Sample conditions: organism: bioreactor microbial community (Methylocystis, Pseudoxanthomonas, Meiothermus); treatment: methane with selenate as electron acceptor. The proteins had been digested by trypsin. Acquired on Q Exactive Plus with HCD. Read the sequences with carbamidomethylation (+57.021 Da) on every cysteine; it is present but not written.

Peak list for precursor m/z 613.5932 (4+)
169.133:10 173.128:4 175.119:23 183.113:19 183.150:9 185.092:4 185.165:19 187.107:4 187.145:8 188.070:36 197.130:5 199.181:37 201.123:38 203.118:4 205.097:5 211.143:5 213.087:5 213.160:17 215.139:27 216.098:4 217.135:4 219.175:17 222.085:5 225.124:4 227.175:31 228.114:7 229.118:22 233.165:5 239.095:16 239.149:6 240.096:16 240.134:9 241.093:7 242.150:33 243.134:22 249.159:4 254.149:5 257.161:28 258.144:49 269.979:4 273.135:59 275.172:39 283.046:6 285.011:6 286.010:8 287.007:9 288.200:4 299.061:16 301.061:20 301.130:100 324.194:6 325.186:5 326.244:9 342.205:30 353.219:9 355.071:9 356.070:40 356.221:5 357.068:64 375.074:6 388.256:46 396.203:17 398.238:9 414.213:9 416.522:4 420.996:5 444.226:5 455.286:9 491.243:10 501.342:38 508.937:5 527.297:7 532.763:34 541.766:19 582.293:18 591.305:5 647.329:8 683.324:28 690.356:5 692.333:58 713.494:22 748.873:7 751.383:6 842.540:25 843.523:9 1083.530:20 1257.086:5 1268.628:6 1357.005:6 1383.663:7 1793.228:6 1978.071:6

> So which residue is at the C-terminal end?
It is lysine (K).

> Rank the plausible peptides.
  HYIISHTETVSDLLEVLLLQK (99%)

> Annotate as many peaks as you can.
b2: 301.13
a2: 273.14
b12++: 692.33
y2-NH3: 258.14
y3: 388.26
y2: 275.17
y4: 501.34
int. IS: 201.12
int. II-CO: 199.18
b9-H2O++: 532.76
int. LQ: 242.15
int. II: 227.18
int. DLL: 342.21
y2-H2O: 257.16
b12-H2O++: 683.32
int. LE-CO: 215.14
y7: 842.54
int. LE: 243.13
int. DL: 229.12
y6: 713.49
int. IS-H2O: 183.11
int. VL-CO: 185.17
b9++: 541.77
b10-H2O++: 582.29
int. VL: 213.16
b3-H2O: 396.20
b8++: 491.24
b3: 414.21
int. VLL: 326.24
int. LLEV: 455.29
b4: 527.30
b12: 1383.66
b13++: 748.87
b11: 1268.63
b6: 751.38
b10++: 591.31
int. LLE: 356.22
int. LE-H2O: 225.12
int. VS: 187.11
int. IS-CO: 173.13

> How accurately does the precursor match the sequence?
With a calculated m/z of 613.5928, the error comes to +0.7 ppm.

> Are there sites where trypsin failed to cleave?
No site was missed.